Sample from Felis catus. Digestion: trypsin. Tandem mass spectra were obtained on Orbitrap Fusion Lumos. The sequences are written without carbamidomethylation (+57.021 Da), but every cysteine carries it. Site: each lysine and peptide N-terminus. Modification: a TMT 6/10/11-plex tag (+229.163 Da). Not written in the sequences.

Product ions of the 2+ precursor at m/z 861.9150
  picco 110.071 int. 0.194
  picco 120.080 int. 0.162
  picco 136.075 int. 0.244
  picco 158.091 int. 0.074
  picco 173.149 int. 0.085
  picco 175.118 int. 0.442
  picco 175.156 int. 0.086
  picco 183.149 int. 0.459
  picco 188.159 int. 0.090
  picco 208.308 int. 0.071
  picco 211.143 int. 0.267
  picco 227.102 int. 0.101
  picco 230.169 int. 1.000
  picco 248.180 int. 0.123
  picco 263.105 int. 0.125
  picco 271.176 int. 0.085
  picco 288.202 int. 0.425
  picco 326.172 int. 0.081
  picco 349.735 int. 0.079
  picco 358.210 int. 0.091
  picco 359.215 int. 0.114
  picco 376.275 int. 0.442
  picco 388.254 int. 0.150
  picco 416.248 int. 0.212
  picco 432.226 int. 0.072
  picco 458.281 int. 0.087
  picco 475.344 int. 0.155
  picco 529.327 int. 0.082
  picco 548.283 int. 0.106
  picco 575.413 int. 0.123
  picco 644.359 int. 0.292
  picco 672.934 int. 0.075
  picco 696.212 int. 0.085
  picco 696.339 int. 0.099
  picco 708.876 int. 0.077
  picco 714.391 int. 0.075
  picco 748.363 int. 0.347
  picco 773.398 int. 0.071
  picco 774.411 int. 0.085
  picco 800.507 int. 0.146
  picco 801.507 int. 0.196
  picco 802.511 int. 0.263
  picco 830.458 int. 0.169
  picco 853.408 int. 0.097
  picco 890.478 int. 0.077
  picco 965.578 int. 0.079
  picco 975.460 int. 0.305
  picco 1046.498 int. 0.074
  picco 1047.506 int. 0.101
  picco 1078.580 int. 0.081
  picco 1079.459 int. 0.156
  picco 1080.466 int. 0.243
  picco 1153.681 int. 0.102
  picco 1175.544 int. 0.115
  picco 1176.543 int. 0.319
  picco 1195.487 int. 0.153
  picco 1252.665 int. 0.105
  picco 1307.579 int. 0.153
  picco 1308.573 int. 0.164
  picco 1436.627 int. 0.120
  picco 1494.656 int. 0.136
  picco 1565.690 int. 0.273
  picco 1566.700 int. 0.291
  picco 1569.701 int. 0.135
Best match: WLDESDAEMELR (prob. 99%)
Elemental formula: C71[13C]4H116N17[15N]O26S
Calculated mass: 1721.8133 Da
Bond coverage: 9 of 11
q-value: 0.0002
Source protein: Very-long-chain (3R)-3-hydroxyacyl-CoA dehydratase (HACD3, A0ABI7Y8X5)
Protein positions: 110-121
Protein's organism: Felis catus
Neutral mass: 1721.815 Da
Residues whose order the peaks leave open: S5-D6, M9-E10
Peak identities:
y1-17	158.091
y1	175.118
intact tag	230.169
y2-17	271.176
y2	288.202
a1	388.254
b1	416.248
b2	529.327
y4	548.283
b3	644.359
y6	748.363
b4	773.398
precursor-17^2	853.408
b6	975.460
b7	1046.498
y9	1079.459
b8	1175.544
y11	1307.579
y11 isotope	1308.573